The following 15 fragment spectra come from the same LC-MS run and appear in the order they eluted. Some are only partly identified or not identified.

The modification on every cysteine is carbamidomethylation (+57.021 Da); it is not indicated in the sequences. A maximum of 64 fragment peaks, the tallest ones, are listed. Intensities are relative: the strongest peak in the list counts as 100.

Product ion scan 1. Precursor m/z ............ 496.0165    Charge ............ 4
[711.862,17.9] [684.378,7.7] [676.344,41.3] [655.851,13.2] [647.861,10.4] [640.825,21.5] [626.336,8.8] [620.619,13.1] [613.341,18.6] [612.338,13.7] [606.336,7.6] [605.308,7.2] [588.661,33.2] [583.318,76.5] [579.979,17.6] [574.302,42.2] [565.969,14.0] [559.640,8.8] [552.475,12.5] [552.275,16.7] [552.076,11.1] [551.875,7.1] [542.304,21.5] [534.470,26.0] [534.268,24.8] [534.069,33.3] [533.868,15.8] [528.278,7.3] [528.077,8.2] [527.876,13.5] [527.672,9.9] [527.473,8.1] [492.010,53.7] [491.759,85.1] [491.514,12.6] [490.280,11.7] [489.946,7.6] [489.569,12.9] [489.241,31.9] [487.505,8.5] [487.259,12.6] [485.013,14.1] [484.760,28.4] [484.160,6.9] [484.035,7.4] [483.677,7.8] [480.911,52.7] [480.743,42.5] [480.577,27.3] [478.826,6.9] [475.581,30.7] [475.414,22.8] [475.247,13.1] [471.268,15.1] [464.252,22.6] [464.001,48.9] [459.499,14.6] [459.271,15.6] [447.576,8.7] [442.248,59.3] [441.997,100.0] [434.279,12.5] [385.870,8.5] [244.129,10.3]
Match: SEAARRAQERAAAAAARPQ
Reliability: good, 90%
Chemical formula: C79H137N33O27 | Taxon: Chlamydomonas reinhardtii | Measured neutral mass: 1980.037 Da
Annotation: 244.129 = y2, 471.268 = y4, 542.304 = y5, 613.341 = y6, 684.378 = y7, 655.851 = y13(2+), 441.997 = y17(4+), 385.870 = b10(3+), 579.979 = b17(3+), 605.308 = b11-NH3(2+), 640.825 = b12-NH3(2+), 676.344 = b13-NH3(2+), 711.862 = b14-NH3(2+), 491.514 = prec-H2O(4+), 491.759 = prec-NH3(4+), 442.248 = y17(4+)+i, 492.010 = prec-NH3(4+)+i

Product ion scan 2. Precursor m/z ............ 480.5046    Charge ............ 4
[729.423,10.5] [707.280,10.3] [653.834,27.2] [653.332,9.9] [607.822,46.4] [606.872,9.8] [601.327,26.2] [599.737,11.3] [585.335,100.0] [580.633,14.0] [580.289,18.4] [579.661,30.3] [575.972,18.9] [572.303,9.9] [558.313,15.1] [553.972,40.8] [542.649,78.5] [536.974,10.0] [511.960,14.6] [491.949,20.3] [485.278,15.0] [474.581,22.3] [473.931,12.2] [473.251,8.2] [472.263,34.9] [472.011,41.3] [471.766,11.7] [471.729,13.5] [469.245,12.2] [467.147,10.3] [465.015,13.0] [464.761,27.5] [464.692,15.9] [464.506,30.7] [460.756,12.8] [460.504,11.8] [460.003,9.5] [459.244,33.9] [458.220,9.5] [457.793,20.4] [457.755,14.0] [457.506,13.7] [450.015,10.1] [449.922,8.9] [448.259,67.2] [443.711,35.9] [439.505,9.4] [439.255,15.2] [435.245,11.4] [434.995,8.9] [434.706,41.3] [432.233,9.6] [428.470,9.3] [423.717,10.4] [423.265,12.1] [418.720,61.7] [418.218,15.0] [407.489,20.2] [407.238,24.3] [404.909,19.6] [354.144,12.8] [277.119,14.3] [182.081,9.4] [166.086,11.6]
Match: not identified
Measured neutral mass: 1917.989 Da

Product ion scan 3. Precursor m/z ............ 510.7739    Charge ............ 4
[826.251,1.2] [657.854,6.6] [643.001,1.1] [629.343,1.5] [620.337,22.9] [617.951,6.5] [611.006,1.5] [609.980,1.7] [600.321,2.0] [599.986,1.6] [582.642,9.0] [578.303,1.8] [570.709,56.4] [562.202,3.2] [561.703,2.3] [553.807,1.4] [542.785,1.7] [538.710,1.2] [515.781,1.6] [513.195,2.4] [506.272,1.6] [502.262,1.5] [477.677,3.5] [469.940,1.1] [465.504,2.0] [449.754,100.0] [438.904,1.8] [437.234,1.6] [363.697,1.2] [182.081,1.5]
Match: NKIQGGQGGGLPHAGSGIRVH
Reliability: tentative, 60%
Other candidates: something else, tentative, 40%
Measured neutral mass: 2039.066 Da
Annotation: 515.781 = y10(2+), 629.343 = y13(2+), 657.854 = y14(2+), 438.904 = y14(3+), 599.986 = y19(3+), 363.697 = b7(2+), 620.337 = y13-H2O(2+), 506.272 = prec-H2O(4+), 600.321 = y19(3+)+i

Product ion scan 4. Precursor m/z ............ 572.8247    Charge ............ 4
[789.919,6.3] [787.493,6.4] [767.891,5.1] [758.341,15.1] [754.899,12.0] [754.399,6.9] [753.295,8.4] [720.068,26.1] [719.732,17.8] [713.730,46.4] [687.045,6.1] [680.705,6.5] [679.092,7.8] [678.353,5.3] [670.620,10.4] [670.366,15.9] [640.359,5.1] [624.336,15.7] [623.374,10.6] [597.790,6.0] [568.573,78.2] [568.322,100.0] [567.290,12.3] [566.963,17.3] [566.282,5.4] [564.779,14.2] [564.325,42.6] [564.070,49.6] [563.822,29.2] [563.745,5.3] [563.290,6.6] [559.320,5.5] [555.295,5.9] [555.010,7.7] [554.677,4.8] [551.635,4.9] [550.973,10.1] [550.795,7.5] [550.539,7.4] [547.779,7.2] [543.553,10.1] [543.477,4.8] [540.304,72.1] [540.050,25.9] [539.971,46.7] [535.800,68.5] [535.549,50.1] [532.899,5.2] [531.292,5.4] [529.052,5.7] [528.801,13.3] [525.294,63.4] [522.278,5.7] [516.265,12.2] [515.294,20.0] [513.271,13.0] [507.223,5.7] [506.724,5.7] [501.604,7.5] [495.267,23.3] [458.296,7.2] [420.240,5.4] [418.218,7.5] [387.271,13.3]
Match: ELKKRSDADKSDKTVKDLVL
Reliability: fair, 65%
Other candidates: something else, speculative, 35%
Measured neutral mass: 2287.270 Da
Annotation: 787.493 = y7, 458.296 = y8(2+), 559.320 = y10(2+), 623.374 = y11(2+), 522.278 = b9(2+), 719.732 = b19(3+), 420.240 = b7-H2O(2+), 513.271 = b9-H2O(2+), 678.353 = b12-H2O(2+), 568.322 = prec-H2O(4+), 568.573 = prec-NH3(4+), 720.068 = b19(3+)+i

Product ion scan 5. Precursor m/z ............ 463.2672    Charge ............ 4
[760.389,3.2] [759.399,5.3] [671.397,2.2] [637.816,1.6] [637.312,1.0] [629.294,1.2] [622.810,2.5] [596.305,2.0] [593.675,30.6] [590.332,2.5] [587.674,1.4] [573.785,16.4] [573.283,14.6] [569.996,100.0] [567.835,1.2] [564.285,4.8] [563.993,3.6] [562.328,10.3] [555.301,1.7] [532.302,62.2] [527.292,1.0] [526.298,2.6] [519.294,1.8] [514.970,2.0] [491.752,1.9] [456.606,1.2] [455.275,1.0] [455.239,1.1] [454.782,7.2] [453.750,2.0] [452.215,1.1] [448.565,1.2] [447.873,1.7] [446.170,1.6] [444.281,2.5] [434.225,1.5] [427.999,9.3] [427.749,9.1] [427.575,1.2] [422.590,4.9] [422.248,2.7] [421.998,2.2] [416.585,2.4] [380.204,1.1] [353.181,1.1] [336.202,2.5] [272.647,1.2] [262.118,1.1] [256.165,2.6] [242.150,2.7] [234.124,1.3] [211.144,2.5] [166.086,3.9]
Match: AALPRTGGRLADHRIVF
Reliability: good, 90%
Chemical formula: C82H136N28O21 | Taxon: Chlamydomonas reinhardtii | Measured neutral mass: 1849.040 Da
Annotation: 166.086 = y1, 671.397 = y5, 336.202 = y5(2+), 532.302 = y14(3+), 569.996 = y15(3+), 427.749 = y15(4+), 593.675 = y16(3+), 256.165 = b3, 590.332 = b12(2+), 562.328 = b16(3+), 211.144 = internal-LP, 427.999 = y15(4+)+i

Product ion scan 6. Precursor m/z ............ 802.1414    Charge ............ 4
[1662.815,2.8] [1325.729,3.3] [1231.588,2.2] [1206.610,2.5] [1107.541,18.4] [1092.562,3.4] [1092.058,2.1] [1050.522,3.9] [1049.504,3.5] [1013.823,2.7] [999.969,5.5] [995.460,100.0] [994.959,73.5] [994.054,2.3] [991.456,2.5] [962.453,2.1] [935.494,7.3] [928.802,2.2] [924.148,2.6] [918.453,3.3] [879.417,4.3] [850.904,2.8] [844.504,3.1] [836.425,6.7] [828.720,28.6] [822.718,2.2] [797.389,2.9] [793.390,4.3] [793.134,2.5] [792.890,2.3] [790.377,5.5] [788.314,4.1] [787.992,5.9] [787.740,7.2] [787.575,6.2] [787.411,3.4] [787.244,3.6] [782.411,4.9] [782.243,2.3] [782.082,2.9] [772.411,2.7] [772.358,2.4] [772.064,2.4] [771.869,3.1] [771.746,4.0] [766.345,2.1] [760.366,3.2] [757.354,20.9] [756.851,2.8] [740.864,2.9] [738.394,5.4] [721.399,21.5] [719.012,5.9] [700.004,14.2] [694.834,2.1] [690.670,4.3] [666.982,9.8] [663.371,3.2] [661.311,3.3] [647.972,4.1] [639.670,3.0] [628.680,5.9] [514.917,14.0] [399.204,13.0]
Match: RRATEEGSGAAARGGDSAGPSGVGDVDLRATGGF via the M+1 peak
Reliability: good, 90%
Chemical formula: C129H210N46O50 | Measured neutral mass: 3204.536 Da (M+1 peak)
Annotation: 721.399 = y7, 836.425 = y8, 935.494 = y9, 1050.522 = y10, 1107.541 = y11, 1206.610 = y12, 1662.815 = y18, 1231.588 = y28(2+), 771.869 = b16(2+), 514.917 = b16(3+), 850.904 = b18(2+), 879.417 = b19(2+), 647.972 = b21(3+), 999.969 = b22(2+), 666.982 = b22(3+), 1049.504 = b23(2+), 700.004 = b23(3+), 719.012 = b24(3+), 757.354 = b25(3+), 790.377 = b26(3+), 828.720 = b27(3+), 918.453 = b29(3+), 1013.823 = b33(3+), 962.453 = b21-H2O(2+), 991.456 = b22-NH3(2+), 797.389 = prec-H2O(4+)

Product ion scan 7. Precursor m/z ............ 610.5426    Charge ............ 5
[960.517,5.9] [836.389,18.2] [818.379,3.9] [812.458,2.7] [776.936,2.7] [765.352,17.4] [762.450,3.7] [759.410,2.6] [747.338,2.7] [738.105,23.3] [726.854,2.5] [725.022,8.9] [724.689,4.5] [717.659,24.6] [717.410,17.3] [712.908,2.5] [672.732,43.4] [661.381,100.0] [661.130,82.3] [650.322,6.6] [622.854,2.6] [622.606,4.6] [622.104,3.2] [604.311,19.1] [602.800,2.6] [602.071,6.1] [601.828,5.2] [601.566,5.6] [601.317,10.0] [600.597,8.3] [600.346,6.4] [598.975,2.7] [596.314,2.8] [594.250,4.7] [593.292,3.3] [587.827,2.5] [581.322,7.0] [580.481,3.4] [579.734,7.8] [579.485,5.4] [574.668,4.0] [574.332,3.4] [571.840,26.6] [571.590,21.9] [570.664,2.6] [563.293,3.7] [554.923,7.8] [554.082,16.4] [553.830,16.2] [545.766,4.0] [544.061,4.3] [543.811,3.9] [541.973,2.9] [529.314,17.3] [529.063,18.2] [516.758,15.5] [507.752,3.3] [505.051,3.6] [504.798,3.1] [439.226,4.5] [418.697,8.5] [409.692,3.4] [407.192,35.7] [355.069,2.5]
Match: AAARQVVADRRKPDLIAALPVADSRPGAY via the M+1 peak
Reliability: tentative, 60%
Other candidates: something else, tentative, 40%
Measured neutral mass: 3047.677 Da (M+1 peak)
Annotation: 407.192 = y4, 563.293 = y5, 650.322 = y6, 765.352 = y7, 836.389 = y8, 418.697 = y8(2+), 516.758 = y10(2+), 672.732 = b19(3+), 738.105 = b21(3+), 747.338 = y7-H2O, 818.379 = y8-H2O, 409.692 = y8-H2O(2+), 507.752 = y10-H2O(2+), 759.410 = b14-NH3(2+)

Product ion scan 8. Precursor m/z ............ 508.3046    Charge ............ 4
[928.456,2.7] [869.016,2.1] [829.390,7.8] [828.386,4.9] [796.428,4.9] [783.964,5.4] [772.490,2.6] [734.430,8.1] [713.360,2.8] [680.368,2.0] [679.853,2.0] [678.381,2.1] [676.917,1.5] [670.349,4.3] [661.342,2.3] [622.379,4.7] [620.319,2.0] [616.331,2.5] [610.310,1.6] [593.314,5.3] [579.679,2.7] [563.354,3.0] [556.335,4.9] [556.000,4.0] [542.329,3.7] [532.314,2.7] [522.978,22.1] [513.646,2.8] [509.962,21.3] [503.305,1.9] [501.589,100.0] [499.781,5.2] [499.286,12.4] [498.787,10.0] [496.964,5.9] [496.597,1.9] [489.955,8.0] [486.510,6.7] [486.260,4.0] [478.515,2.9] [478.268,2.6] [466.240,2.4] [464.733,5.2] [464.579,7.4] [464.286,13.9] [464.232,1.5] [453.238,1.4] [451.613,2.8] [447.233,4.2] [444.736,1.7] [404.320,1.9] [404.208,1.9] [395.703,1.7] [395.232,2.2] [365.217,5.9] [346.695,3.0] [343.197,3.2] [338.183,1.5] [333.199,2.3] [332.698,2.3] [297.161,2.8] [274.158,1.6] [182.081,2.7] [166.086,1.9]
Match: AVKKDLKKALADADVVAKF
Reliability: good, 90%
Chemical formula: C93H160N24O26 | Taxon: Chlamydomonas reinhardtii | Measured neutral mass: 2029.189 Da
Annotation: 166.086 = y1, 365.217 = y3, 464.286 = y4, 563.354 = y5, 678.381 = y6, 496.964 = y14(3+), 542.329 = b5, 676.917 = b13(2+), 451.613 = b13(3+), 734.430 = b14(2+), 489.955 = b14(3+), 783.964 = b15(2+), 522.978 = b15(3+), 556.000 = b16(3+), 869.016 = b17(2+), 579.679 = b17(3+), 622.379 = b18(3+), 556.335 = b16(3+)+i

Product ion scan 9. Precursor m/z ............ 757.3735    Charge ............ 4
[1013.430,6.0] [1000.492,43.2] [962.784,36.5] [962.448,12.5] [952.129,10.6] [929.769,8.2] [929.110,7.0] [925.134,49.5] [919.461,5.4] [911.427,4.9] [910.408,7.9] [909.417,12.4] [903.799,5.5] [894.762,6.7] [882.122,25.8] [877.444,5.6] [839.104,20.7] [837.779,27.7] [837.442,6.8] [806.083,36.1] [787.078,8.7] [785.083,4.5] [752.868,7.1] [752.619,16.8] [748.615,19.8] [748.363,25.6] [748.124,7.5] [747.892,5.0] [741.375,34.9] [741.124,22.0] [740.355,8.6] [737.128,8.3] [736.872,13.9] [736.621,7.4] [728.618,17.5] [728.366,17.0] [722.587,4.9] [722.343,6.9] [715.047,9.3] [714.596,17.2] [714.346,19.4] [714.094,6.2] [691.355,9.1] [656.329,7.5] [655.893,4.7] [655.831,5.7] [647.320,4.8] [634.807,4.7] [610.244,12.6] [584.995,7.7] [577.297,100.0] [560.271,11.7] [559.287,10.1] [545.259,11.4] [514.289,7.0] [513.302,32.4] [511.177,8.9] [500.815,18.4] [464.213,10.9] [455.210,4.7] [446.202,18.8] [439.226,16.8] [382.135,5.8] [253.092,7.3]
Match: DHEEVGSESAQGAGGPVM(ox)RDTITRVARAL via the M+1 peak
Reliability: good, 90%
Chemical formula: C123H205N41O46S | Taxon: Chlamydomonas reinhardtii | Measured neutral mass: 3025.465 Da (M+1 peak)
Annotation: 500.815 = y9(2+), 715.047 = y21(3+), 787.078 = y23(3+), 806.083 = y24(3+), 839.104 = y25(3+), 882.122 = y26(3+), 925.134 = y27(3+), 728.366 = y28(4+), 253.092 = b2, 382.135 = b3, 511.177 = b4, 610.244 = b5, 1013.430 = b20(2+), 741.124 = prec-CH4SO(4+), 752.619 = prec-H2O(4+), 752.868 = prec-NH3(4+), 728.618 = y28(4+)+i, 741.375 = prec-CH4SO(4+)+i

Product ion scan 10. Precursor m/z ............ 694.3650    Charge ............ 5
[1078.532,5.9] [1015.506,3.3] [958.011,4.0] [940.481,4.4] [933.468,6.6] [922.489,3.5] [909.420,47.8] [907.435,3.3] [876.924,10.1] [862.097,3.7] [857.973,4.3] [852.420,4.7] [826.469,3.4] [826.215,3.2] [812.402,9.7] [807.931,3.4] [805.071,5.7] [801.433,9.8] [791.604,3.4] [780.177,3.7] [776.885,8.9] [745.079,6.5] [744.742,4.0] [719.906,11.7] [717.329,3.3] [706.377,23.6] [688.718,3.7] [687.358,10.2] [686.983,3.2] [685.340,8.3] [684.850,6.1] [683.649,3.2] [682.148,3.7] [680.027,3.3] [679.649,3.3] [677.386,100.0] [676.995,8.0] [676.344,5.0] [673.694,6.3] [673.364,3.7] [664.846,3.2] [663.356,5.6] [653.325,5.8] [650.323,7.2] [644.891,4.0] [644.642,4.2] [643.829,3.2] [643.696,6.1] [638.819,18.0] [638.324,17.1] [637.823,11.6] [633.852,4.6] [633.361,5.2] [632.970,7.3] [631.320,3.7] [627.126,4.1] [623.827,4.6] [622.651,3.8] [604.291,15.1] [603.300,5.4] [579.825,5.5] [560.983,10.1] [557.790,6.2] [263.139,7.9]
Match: DALQKEKVAAGDVIYIEANSGAVKRVGRCDAY via the M+1 peak
Reliability: good, 90%
Chemical formula: C149H244N44O49S | Taxon: Chlamydomonas reinhardtii | Measured neutral mass: 3466.789 Da (M+1 peak)
Annotation: 676.344 = y12(2+), 776.885 = y14(2+), 812.402 = y15(2+), 876.924 = y16(2+), 933.468 = y17(2+), 622.651 = y17(3+), 676.995 = y18(3+), 805.071 = y22(3+), 852.420 = y24(3+), 685.340 = b6, 663.356 = b13(2+), 719.906 = b14(2+), 801.433 = b15(2+), 857.973 = b16(2+), 922.489 = b17(2+), 958.011 = b18(2+), 1078.532 = b21-NH3(2+)

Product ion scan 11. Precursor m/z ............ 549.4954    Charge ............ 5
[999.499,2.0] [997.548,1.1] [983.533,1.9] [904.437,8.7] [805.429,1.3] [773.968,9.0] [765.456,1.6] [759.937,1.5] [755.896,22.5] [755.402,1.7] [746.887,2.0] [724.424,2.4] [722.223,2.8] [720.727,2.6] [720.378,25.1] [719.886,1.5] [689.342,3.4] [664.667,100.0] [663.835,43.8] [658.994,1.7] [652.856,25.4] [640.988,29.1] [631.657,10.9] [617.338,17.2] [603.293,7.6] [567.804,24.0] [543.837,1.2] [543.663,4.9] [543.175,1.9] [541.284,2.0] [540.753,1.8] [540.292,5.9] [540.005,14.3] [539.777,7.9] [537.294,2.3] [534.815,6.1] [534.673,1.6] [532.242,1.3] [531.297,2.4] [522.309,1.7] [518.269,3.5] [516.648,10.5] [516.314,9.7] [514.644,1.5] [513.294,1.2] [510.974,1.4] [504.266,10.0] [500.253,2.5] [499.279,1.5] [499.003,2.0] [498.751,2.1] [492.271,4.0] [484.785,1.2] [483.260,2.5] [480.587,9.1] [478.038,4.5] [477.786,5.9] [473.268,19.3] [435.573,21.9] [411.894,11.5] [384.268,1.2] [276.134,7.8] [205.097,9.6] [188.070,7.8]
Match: HGRQNTLLDVVAIN(deam)DSGGVKQASHLL
Reliability: tentative, 45%
Other candidates: HGRQNTLLDVVAINDSGGVKQ(deam)ASHLL, speculative, 5%; something else, tentative, 50%
The doubt is over which residue is modified.
Measured neutral mass: 2742.441 Da
Annotation, assuming the first: 663.835 = y13(2+), 720.378 = y14(2+), 480.587 = y14(3+), 755.896 = y15(2+), 504.266 = y15(3+), 805.429 = y16(2+), 537.294 = y16(3+), 518.269 = b9(2+), 567.804 = b10(2+), 617.338 = b11(2+), 411.894 = b11(3+), 652.856 = b12(2+), 435.573 = b12(3+), 473.268 = b13(3+), 540.292 = y11-NH3(2+), 746.887 = y15-H2O(2+), 500.253 = internal-RQNT

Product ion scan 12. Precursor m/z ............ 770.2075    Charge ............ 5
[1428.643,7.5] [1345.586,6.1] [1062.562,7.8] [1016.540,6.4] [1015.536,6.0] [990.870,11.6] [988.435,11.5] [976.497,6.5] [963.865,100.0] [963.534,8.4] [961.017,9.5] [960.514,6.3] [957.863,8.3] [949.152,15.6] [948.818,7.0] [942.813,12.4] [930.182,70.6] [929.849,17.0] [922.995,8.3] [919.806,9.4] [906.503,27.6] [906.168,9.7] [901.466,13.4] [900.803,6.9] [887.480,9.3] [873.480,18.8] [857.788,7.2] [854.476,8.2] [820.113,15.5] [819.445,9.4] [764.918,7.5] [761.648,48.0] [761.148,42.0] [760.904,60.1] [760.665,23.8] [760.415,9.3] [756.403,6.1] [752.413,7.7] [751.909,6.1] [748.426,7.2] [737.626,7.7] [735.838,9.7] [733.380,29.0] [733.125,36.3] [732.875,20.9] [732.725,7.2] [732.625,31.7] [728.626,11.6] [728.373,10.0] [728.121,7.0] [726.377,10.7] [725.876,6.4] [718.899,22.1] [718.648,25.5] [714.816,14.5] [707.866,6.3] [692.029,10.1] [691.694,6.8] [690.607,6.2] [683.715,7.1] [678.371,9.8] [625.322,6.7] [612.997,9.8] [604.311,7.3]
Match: SLPNSRIM(ox)IHQPLGGAQGQATDIEIQANEILHHKL via the M+1 peak
Reliability: speculative, 30%
Other candidates: something else, fair, 70%
Measured neutral mass: 3846.001 Da (M+1 peak)
Annotation: 887.480 = y15(2+), 922.995 = y16(2+), 1015.536 = y18(2+), 819.445 = y23(3+), 752.413 = b13(2+), 625.322 = b18(3+), 691.694 = b20(3+), 692.029 = b20(3+)+i

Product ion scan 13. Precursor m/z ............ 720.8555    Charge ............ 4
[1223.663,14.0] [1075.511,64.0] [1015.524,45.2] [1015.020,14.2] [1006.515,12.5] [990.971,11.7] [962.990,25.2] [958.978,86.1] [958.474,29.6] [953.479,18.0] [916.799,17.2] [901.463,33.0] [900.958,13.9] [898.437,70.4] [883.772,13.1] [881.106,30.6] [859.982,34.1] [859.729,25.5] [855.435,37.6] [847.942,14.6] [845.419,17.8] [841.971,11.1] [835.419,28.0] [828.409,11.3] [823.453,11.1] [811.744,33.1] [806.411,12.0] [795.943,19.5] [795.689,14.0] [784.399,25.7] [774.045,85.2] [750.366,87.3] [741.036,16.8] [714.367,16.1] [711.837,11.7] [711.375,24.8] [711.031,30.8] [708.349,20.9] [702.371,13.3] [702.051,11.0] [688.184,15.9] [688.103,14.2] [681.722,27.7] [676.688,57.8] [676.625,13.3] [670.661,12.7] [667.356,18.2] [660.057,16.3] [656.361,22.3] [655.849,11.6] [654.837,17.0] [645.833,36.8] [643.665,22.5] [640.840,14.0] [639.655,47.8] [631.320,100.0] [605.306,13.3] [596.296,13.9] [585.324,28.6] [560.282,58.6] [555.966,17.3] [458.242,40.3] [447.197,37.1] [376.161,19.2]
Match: SVSVPPTRSDILHACDVAEDVAIAHGY via the M+1 peak
Reliability: good, 90%
Chemical formula: C124H195N35O42S | Taxon: Chlamydomonas reinhardtii | Measured neutral mass: 2879.393 Da (M+1 peak)
Annotation: 376.161 = y3, 447.197 = y4, 560.282 = y5, 631.320 = y6, 845.419 = y8, 898.437 = y25(3+), 953.479 = b18(2+), 1075.511 = b20(2+), 750.366 = b21(3+), 774.045 = b22(3+), 811.744 = b23(3+), 835.419 = b24(3+), 881.106 = b25(3+)

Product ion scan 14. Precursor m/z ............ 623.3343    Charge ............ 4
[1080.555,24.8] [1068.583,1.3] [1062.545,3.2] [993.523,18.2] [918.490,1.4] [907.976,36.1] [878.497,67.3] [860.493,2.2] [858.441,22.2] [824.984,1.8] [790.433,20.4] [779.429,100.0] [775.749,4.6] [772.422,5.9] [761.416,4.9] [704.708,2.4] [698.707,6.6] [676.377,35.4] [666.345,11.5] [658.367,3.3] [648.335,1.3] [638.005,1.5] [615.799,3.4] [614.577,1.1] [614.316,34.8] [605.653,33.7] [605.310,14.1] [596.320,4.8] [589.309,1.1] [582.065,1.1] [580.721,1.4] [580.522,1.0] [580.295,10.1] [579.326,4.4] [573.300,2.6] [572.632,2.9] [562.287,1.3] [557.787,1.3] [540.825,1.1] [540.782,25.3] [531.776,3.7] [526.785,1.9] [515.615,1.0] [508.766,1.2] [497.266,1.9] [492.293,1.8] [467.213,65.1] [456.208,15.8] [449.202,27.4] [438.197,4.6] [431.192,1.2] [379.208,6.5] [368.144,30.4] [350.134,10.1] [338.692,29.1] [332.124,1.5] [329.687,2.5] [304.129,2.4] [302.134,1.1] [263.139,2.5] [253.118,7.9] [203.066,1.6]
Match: RITVDKPICIEAFGDVPSLGRF
Reliability: good, 90%
Chemical formula: C112H180N30O32S | Taxon: Chlamydomonas reinhardtii | Measured neutral mass: 2489.308 Da
Annotation: 379.208 = y3, 492.293 = y4, 579.326 = y5, 676.377 = y6, 338.692 = y6(2+), 772.422 = b13(2+), 858.441 = b15(2+), 572.632 = b15(3+), 907.976 = b16(2+), 605.653 = b16(3+), 638.005 = b17(3+), 704.708 = b19(3+), 775.749 = b21(3+), 658.367 = y6-H2O, 329.687 = y6-H2O(2+)

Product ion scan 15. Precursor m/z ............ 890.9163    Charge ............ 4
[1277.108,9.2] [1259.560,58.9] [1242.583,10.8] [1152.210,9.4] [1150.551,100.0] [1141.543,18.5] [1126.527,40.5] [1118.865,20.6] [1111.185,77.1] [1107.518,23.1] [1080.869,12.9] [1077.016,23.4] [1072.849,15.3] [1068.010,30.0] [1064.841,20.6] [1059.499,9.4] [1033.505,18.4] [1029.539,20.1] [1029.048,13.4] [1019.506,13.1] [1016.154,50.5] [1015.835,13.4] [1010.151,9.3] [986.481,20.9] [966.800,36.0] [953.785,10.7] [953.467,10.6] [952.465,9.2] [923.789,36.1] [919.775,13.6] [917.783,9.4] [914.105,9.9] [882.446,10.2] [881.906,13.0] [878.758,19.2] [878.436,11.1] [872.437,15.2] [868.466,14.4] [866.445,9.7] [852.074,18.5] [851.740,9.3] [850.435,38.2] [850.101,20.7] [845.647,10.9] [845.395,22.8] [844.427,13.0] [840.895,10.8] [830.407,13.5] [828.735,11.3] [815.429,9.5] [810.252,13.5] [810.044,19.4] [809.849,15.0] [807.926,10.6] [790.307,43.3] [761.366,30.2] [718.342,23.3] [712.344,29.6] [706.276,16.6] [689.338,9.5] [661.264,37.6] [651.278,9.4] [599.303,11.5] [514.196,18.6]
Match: N(deam)LDCVVTGEDRQAQQEVLQKVAEEIDDRDW via the M+1 peak
Reliability: speculative, 20%
Other candidates: NLDCVVTGEDRQAQQEVLQ(deam)KVAEEIDDRDW via the M+1 peak, speculative, 5%; NLDCVVTGEDRQAQQ(deam)EVLQKVAEEIDDRDW via the M+1 peak, speculative, 5%; NLDCVVTGEDRQ(deam)AQQEVLQKVAEEIDDRDW via the M+1 peak, speculative, 5%; something else, fair, 65%
Measured neutral mass: 3559.636 Da (M+1 peak)
Annotation, assuming the first: 706.276 = y5, 1150.551 = y19(2+), 919.775 = y23(3+), 953.467 = y24(3+), 986.481 = y25(3+), 1019.506 = y26(3+), 1072.849 = y27(3+), 1111.185 = y28(3+), 1080.869 = b28(3+), 1141.543 = y19-H2O(2+), 1277.108 = y21-H2O(2+)

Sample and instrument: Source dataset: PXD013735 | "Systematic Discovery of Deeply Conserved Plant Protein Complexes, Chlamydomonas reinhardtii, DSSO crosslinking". Sampled organism(s): Chlamydomonas reinhardtii. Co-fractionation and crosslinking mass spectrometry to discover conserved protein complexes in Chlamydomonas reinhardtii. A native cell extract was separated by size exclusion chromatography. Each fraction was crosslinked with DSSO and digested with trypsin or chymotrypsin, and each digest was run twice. The sample: run type: fraction series; strain: UTEX 90; material: whole-cell native extract; treatment: DSSO crosslinking (0.5 mM, 1 hour); extract: size exclusion chromatography fraction of native extract; fraction: SEC fraction 19. The digesting enzyme was chymotrypsin. Instrument: Orbitrap Fusion Lumos (fragmentation by CID).